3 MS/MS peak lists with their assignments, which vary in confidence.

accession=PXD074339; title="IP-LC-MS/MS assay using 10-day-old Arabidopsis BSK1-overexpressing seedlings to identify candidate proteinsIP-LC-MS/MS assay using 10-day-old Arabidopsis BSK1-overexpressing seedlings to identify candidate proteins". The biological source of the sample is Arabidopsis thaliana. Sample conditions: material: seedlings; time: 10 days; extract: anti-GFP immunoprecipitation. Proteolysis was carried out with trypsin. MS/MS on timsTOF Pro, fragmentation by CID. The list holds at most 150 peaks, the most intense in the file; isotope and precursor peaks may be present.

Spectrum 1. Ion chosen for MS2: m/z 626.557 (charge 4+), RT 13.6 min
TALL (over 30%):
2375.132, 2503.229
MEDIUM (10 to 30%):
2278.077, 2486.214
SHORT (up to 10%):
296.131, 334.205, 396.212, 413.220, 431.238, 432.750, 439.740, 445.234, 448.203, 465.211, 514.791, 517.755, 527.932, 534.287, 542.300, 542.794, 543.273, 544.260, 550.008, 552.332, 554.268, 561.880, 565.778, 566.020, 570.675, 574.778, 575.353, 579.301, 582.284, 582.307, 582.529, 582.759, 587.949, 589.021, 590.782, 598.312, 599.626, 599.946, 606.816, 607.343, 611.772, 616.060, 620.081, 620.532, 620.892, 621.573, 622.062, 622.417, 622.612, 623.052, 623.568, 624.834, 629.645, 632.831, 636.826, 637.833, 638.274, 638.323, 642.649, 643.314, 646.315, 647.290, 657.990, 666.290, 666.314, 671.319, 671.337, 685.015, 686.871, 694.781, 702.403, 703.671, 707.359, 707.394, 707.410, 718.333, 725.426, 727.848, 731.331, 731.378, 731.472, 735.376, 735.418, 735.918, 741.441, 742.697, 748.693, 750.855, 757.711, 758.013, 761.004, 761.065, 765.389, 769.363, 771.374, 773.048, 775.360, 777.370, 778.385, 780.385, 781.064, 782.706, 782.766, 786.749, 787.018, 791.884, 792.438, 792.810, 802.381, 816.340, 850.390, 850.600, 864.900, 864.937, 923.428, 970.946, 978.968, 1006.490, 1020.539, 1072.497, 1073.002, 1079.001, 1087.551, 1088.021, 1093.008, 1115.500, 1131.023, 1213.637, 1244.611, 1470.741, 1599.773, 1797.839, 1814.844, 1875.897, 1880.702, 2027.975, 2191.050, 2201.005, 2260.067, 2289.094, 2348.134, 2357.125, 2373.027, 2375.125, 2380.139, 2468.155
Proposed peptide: KPSYGRSEEQEEGYRKPSYGR
Certainty: 90%
Fragment assignments:
465.211 y4-NH3
517.755 b9++
606.816 y10++
622.062 parent-H2O++++
671.337 y11++
707.394 y6
1131.023 y19-NH3++
1797.839 y15-NH3
1814.844 y15
2027.975 y17
2191.050 y18
2260.067 y19-H2O
2278.077 y19
2357.125 y20-H2O
2375.125 y20
2503.229 parent

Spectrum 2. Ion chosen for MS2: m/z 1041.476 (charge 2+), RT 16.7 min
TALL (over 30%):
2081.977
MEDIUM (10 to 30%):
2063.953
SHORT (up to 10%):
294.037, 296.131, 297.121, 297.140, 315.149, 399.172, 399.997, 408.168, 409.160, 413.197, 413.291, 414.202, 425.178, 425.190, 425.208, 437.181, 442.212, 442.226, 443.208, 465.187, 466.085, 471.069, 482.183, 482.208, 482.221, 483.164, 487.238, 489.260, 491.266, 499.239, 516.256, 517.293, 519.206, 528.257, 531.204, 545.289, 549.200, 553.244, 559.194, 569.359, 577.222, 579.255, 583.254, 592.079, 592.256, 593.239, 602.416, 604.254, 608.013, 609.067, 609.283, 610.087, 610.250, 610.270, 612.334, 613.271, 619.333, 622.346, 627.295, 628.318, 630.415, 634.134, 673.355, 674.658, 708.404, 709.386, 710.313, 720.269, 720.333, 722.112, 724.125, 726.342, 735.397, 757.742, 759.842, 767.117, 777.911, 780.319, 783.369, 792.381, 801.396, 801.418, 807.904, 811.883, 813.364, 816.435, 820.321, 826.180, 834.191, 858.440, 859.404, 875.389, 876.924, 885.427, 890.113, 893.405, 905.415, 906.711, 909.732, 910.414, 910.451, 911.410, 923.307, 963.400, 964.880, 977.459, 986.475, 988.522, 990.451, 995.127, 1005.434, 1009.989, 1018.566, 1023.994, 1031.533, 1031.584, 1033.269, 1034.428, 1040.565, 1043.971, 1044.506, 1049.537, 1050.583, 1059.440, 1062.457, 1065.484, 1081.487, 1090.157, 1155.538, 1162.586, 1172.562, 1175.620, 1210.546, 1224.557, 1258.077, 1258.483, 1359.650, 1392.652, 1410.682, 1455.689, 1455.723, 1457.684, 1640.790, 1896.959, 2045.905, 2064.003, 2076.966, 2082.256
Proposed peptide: QGQQGQPWEGQGQQGQQGR
Certainty: 60%
Fragment assignments:
297.121 b3-NH3
425.190 b4-NH3
442.212 b4
482.208 b5-NH3
499.239 b5
528.257 y5-NH3
545.289 y5
609.283 b6-H2O
610.270 b6-NH3
627.295 b6
673.355 y6
783.369 y14-H2O++
792.381 y14++
801.418 y7
811.883 y15-H2O++
858.440 y8
893.405 b8-NH3
977.459 y18++
1155.538 y11-NH3
1172.562 y11
1224.557 b11
1455.689 y13
1640.790 y15
2081.977 parent

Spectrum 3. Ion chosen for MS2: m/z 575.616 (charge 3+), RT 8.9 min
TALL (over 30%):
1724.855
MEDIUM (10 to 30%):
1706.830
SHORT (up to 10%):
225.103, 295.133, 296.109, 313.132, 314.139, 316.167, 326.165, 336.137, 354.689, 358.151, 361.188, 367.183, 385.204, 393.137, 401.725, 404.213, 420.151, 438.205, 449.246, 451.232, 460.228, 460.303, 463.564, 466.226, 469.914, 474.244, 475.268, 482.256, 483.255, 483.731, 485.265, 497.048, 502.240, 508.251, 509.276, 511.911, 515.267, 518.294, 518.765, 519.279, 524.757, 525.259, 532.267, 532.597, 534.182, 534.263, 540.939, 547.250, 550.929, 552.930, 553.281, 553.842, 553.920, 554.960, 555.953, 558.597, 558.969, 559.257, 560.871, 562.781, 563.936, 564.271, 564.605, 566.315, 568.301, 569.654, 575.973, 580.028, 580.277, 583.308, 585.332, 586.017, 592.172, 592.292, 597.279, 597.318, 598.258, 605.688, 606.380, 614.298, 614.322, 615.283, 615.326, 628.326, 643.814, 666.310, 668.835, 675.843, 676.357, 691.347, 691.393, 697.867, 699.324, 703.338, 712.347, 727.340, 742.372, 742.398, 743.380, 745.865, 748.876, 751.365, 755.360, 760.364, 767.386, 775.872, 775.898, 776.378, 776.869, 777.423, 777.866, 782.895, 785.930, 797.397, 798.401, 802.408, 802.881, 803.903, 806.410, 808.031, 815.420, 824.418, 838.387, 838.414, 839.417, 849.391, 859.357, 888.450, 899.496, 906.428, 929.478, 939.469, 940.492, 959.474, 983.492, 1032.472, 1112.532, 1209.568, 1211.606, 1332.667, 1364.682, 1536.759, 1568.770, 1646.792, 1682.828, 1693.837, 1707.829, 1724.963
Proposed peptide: NGWRVEQSHNRGER
Certainty: 60%
Fragment assignments:
316.167 y5++
358.151 b3
361.188 y3
483.731 y8-NH3++
614.298 y5-NH3
675.843 y11-NH3++
742.372 b6
751.365 y6-NH3
775.872 b13++
797.397 y13-NH3++
838.387 y7-NH3
983.492 y8
1112.532 y9
1211.606 y10
1364.682 b11
1536.759 y12-NH3